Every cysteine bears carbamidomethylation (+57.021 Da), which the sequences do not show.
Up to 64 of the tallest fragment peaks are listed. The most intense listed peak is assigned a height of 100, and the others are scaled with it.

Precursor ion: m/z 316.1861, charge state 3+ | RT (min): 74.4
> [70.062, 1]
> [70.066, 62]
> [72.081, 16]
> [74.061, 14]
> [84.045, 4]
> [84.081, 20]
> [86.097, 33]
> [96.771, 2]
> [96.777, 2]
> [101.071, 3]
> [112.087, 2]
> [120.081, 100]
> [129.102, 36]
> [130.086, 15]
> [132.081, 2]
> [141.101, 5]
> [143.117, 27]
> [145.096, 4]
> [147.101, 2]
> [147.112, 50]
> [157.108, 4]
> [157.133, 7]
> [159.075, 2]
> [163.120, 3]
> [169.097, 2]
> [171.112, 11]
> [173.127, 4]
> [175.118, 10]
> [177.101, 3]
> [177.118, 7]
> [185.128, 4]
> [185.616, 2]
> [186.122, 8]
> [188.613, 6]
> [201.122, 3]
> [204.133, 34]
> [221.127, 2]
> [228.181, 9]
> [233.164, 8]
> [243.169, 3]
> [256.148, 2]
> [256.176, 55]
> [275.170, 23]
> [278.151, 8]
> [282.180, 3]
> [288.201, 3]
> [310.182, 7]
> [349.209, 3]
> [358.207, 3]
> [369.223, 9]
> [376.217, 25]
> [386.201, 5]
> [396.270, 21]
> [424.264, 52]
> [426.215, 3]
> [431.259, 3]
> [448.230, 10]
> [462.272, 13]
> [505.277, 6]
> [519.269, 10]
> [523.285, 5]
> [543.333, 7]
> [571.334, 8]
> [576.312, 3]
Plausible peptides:
* RVPAFTAGK: almost certain, 99%
Molecular formula: C43H71N13O11
Neutral mass: 945.536 Da
Marked peaks:
147.112 → y1
74.061 → y1++
204.133 → y2
275.170 → y3
376.217 → y4
188.613 → y4++
523.285 → y5
256.176 → b2
177.118 → b3++
424.264 → b4
571.334 → b5
129.102 → y1-H2O
130.086 → y1-NH3
186.122 → y2-H2O
358.207 → y4-H2O
505.277 → y5-H2O
576.312 → y6-H2O
120.081 → b2-NH3++
228.181 → a2
396.270 → a4
543.333 → a5
310.182 → precursor-H2O+++
141.101 → internal PA-CO
169.097 → internal PA
70.066 → imm P
72.081 → imm V
84.081 → imm K-NH3
112.087 → imm R-NH3

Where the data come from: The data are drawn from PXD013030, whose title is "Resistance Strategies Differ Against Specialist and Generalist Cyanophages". Experimental condition: organism: Synechococcus; treatment: cyanophage infection. Digested with trypsin. Run on Q Exactive, fragmented with HCD.